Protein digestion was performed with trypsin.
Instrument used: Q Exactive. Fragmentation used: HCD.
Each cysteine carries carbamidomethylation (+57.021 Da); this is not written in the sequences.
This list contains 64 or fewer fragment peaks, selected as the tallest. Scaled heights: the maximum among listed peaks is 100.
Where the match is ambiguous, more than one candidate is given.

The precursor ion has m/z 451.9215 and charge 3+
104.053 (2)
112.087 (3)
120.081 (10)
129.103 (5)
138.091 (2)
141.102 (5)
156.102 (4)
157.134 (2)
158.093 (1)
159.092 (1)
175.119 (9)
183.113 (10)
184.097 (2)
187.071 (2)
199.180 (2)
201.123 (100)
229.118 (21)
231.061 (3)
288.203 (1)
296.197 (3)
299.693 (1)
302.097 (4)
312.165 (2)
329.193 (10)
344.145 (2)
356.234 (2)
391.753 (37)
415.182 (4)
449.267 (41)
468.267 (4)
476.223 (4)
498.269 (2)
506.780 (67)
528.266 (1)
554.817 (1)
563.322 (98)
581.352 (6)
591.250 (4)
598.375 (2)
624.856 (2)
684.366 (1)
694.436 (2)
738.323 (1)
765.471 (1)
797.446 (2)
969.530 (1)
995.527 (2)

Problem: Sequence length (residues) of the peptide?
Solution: Number of residues: 12.

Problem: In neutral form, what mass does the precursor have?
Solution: 1352.743 Da = 3 × (m/z − 1.00728).

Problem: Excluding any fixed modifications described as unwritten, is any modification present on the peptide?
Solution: No, none to report.

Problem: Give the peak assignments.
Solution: 175.119 is y1, 329.193 is y3, 598.375 is y5, 299.693 is y5 2+, 356.234 is y6 2+, 391.753 is y7 2+, 449.267 is y8 2+, 506.780 is y9 2+, 563.322 is y10 2+, 229.118 is b2, 158.093 is y1-NH3, 312.165 is y3-NH3, 468.267 is y4-NH3, 581.352 is y5-NH3, 694.436 is y6-NH3, 765.471 is y7-NH3, 995.527 is y9-NH3, 498.269 is y9-NH3 2+, 201.123 is a2, 187.071 is internal DA, 231.061 is internal DD, 302.097 is internal DDA, 344.145 is internal IDD, 415.182 is internal IDDA, 112.087 is imm(R-NH3)

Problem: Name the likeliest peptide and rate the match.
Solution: {"DLIDDALLRPGR": "99%"}

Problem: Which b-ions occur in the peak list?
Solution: b2.

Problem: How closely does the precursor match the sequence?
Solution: The m/z should be 451.9210 in theory, so the error is +1.1 ppm.

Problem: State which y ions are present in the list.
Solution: y1, y3, y5, y6, y7, y8, y9 and y10.